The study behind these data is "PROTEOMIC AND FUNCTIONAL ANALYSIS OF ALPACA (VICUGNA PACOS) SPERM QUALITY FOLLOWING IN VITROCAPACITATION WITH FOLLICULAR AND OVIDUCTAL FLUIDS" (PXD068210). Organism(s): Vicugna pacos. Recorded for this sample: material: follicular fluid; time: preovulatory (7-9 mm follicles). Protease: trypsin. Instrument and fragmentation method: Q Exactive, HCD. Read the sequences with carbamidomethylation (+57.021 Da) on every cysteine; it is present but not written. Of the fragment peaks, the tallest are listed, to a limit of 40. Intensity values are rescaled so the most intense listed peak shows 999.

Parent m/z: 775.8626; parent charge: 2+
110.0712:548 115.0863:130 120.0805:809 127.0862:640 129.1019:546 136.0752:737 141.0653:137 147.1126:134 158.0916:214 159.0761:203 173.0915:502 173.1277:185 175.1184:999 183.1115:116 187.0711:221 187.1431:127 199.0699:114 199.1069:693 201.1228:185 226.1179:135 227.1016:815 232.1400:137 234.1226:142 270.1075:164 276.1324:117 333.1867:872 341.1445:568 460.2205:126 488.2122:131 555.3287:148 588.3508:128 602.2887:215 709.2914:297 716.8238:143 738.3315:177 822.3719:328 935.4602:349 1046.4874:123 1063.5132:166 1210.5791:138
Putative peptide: PENFQLLCTDGTR
Match probability: 99%
Other possibilities: nothing close
PTMs: only the fixed ones
Precursor error: -5.7 ppm
Share of listed intensity explained: 56%
Backbone bonds with an ion: 8 of 12
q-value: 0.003
Measured neutral mass: 1549.711 Da
Stretches of unproven order: P1-E2, C8-D10, G11-T12
Fragment ions:
110.0712 548 unknown
115.0863 130 unknown
120.0805 809 imm F
127.0862 640 unknown
129.1019 546 unknown
136.0752 737 unknown
141.0653 137 internal GT-H2O
147.1126 134 unknown
158.0916 214 y1-NH3
159.0761 203 internal GT
173.0915 502 unknown
173.1277 185 unknown
175.1184 999 y1
183.1115 116 unknown
187.0711 221 unknown
187.1431 127 unknown
199.0699 114 unknown
199.1069 693 a2
201.1228 185 unknown
226.1179 135 unknown
227.1016 815 b2
232.1400 137 unknown
234.1226 142 unknown
270.1075 164 unknown
276.1324 117 internal FQ
333.1867 872 y3
341.1445 568 b3
460.2205 126 a4
488.2122 131 b4
555.3287 148 unknown
588.3508 128 unknown
602.2887 215 unknown
709.2914 297 y6
716.8238 143 unknown
738.3315 177 unknown
822.3719 328 y7
935.4602 349 y8
1046.4874 123 y9-NH3
1063.5132 166 y9
1210.5791 138 y10